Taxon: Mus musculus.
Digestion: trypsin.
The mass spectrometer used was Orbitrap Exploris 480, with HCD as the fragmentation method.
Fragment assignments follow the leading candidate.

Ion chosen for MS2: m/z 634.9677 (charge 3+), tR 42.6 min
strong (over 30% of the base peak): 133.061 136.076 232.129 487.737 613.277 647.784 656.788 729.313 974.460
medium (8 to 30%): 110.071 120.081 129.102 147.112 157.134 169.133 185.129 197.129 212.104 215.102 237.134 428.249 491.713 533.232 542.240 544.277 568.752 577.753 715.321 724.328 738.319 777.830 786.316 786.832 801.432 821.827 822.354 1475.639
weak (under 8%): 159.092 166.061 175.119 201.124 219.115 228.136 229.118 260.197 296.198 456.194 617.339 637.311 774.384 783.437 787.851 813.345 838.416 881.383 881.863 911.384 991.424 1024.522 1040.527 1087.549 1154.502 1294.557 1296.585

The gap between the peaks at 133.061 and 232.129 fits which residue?
It works out to 99.068, which fits valine (V) (residue mass 99.068).

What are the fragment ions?
| m/z | ion |
|---|---|
| 110.071 | imm(H) |
| 133.061 | y1 |
| 136.076 | imm(Y) |
| 157.134 | LA-28 internal |
| 169.133 | PV-28 internal |
| 185.129 | LA internal |
| 197.129 | PV internal |
| 215.102 | y2-17 |
| 232.129 | y2 |
| 296.198 | PVV internal |
| 428.249 | y4 |
| 456.194 | b8^2 |
| 491.713 | b9^2 |
| 533.232 | b10-18^2 |
| 542.240 | b10^2 |
| 568.752 | b11-18^2 |
| 577.753 | b11^2 |
| 613.277 | b12^2 |
| 647.784 | b13-18^2 |
| 656.788 | b13^2 |
| 729.313 | b14-18^2 |
| 738.319 | b14^2 |
| 777.830 | b15-18^2 |
| 911.384 | b8 |
| 1154.502 | b11 |
| 1294.557 | b13-18 |
| 1475.639 | b14 |

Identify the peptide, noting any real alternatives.
DRDNHCGLATAASYPVVN (confidence 0.99)

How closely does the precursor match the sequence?
The theoretical value, m/z 634.9636, yields a relative error of +6.4 ppm.

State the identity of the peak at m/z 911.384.
mz=911.384; ion=b8; description=the first 8 residues (DRDNHCGL), charge 1+

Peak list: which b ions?
b8, b9, b10, b11, b12, b13 and b14.